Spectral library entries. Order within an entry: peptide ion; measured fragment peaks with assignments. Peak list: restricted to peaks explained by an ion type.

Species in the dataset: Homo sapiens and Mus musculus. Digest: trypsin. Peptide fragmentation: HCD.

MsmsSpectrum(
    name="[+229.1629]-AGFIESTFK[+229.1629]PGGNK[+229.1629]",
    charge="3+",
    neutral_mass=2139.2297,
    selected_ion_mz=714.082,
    peaks={120.080: (8, "Imm-F"), 230.169: (97, "cleaved tag"), 273.212: (7, "a1"), 301.207: (12, "b1"), 358.228: (7, "b2"), 376.275: (19, "y1"), 477.301: (8, "a3"), 505.292: (13, "b3"), 529.840: (6, "y6++"), 604.363: (10, "y4"), 618.381: (11, "b4"), 697.409: (9, "y9++"), 701.412: (100, "y5"), 720.415: (37, "b9++"), 747.423: (15, "b5"), 761.924: (9, "y10++"), 818.479: (8, "y11++"), 891.995: (6, "y12++"), 920.519: (7, "y13++"), 935.498: (9, "b7"), 1082.588: (8, "b8")}
)
Match confidence: 0.99

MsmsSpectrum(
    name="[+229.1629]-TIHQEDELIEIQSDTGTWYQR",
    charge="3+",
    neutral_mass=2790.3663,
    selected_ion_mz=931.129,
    peaks={159.091: (6, "Imm-W"), 175.118: (20, "y1"), 230.169: (20, "cleaved tag"), 243.132: (9, "internal-EL"), 331.218: (8, "b1"), 355.212: (28, "b4++"), 419.733: (12, "b5++"), 444.301: (29, "b2"), 468.739: (12, "b6-NH3++"), 477.247: (72, "b6++"), 541.768: (99, "b7++"), 542.269: (100, "b7++ 13C"), 553.363: (10, "a3"), 581.358: (36, "b3"), 598.311: (34, "b8++"), 652.310: (10, "y4"), 709.413: (12, "b4"), 810.393: (10, "y6"), 911.432: (27, "y7"), 912.436: (30, "y7 13C"), 953.486: (10, "b6"), 1082.527: (11, "b7"), 1083.532: (11, "b7 13C"), 1113.484: (19, "y9"), 1114.485: (22, "y9 13C"), 1195.597: (14, "b8"), 1224.526: (13, "y10-NH3"), 1241.547: (12, "y10")}
)
Match confidence: 0.99

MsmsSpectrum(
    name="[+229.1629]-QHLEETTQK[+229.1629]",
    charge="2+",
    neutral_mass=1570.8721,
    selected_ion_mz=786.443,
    peaks={110.071: (8, "Imm-H"), 230.169: (100, "cleaved tag"), 330.233: (32, "a1"), 358.228: (64, "b1"), 376.274: (34, "y1"), 467.292: (17, "a2"), 495.286: (42, "b2"), 504.335: (17, "y2"), 605.381: (18, "y3"), 608.369: (17, "b3"), 706.428: (22, "y4"), 737.412: (17, "b4"), 777.924: (19, "p-NH3++"), 835.469: (22, "y5"), 849.422: (12, "b5-NH3"), 866.450: (15, "b5"), 964.510: (38, "y6"), 1214.645: (31, "y8")}
)
Match confidence: 0.99

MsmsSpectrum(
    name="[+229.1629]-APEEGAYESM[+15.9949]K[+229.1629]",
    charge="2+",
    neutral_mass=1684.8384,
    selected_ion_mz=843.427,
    peaks={230.169: (100, "cleaved tag"), 273.212: (44, "a1"), 301.206: (56, "b1"), 376.275: (24, "y1"), 398.261: (5, "b2"), 459.309: (7, "y2-CH4SO"), 527.298: (10, "b3"), 546.344: (20, "y3-CH4SO"), 656.341: (10, "b4"), 675.388: (11, "y4-CH4SO"), 784.399: (11, "b6"), 811.424: (84, "p-CH4SO++"), 838.445: (6, "y5-CH4SO"), 947.467: (7, "b7"), 966.509: (8, "y7-CH4SO"), 1163.538: (7, "b9"), 1321.639: (31, "y10-CH4SO")}
)
Match confidence: 0.99

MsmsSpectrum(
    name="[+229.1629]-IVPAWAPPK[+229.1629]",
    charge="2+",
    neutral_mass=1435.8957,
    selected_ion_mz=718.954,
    peaks={230.169: (100, "cleaved tag"), 315.258: (36, "a1"), 343.253: (90, "b1"), 355.177: (9, "internal-PAW"), 376.274: (72, "y1"), 426.213: (7, "internal-PAWA"), 442.321: (77, "b2"), 473.326: (26, "y2"), 570.379: (99, "y3"), 610.411: (11, "b4"), 641.417: (24, "y4"), 768.499: (5, "a5"), 796.491: (12, "b5"), 867.524: (11, "b6"), 995.585: (8, "y7")}
)
Match confidence: 0.99

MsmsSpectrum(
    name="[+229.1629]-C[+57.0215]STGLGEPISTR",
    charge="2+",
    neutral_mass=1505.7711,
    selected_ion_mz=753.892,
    peaks={158.092: (9, "y1-NH3"), 175.118: (42, "y1"), 230.169: (95, "cleaved tag"), 259.139: (9, "y2-NH3"), 346.169: (17, "y3-NH3"), 362.204: (30, "a1"), 363.199: (16, "y3"), 390.199: (40, "b1"), 449.236: (7, "a2"), 477.228: (17, "b2"), 556.306: (19, "y5-NH3"), 573.333: (100, "y5"), 578.277: (16, "b3"), 635.299: (29, "b4"), 720.386: (13, "a5"), 744.888: (22, "p-H2O++"), 748.381: (29, "b5"), 759.395: (16, "y7"), 805.403: (40, "b6"), 872.485: (9, "y8"), 906.450: (28, "a7"), 929.500: (16, "y9"), 934.444: (96, "b7"), 1030.547: (19, "y10"), 1117.581: (38, "y11"), 1144.576: (14, "b9")}
)
Match confidence: 0.99